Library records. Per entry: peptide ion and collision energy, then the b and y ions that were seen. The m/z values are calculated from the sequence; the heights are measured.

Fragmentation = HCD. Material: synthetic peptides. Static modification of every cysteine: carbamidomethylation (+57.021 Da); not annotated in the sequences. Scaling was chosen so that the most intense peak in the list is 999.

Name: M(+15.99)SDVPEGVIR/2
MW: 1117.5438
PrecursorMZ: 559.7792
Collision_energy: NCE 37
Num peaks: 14
175.119 93 y1
235.075 288 b2
288.203 30 y2
335.698 133 y6²⁺
350.102 285 b3
385.232 3 y7²⁺
387.271 6 y3
444.293 178 y4
449.170 28 b4
573.336 70 y5
670.388 999 y6
769.457 182 y7
884.484 122 y8
971.516 66 y9

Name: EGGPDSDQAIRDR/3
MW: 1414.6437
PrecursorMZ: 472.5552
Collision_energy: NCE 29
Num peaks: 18
175.119 93 y1
187.071 25 b2
223.627 9 y3²⁺
244.093 13 b3
280.169 15 y4²⁺
290.146 9 y2
315.688 45 y5²⁺
379.717 363 y6²⁺
437.230 318 y7²⁺
446.247 2 y3
480.746 999 y8²⁺
538.260 982 y9²⁺
559.331 2 y4
586.786 296 y10²⁺
615.297 221 y11²⁺
630.368 2 y5
643.808 159 y12²⁺
758.427 2 y6

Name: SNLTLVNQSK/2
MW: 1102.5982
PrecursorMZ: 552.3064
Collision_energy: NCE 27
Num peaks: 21
147.113 25 y1
202.082 962 b2
234.145 67 y2
315.166 254 b3
344.703 12 y6²⁺
362.203 41 y3
395.227 13 y7²⁺
416.214 147 b4
451.769 58 y8²⁺
476.246 317 y4
508.790 6 y9²⁺
529.298 41 b5
575.315 547 y5
628.366 22 b6
688.399 726 y6
742.409 3 b7
789.446 999 y7
870.468 8 b8
902.531 374 y8
957.500 4 b9
1016.573 3 y9

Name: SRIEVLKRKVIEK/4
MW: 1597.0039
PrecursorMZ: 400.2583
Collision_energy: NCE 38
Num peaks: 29
122.574 5 b2²⁺
147.113 320 y1
243.637 56 b4²⁺
244.140 614 b2
276.155 121 y2
328.210 7 b8³⁺
338.566 15 y8³⁺
357.224 355 b3
370.908 8 b9³⁺
386.756 44 y6²⁺
389.239 60 y3
403.931 23 b10³⁺
441.626 25 b11³⁺
450.803 171 y7²⁺
484.640 12 b12³⁺
486.267 999 b4
491.811 31 b8²⁺
507.345 172 y8²⁺
555.859 115 b9²⁺
556.879 52 y9²⁺
585.336 222 b5
605.393 61 b10²⁺
616.403 24 y5
621.401 12 y10²⁺
661.935 13 b11²⁺
698.420 27 b6
772.504 50 y6
826.515 8 b7
900.599 18 y7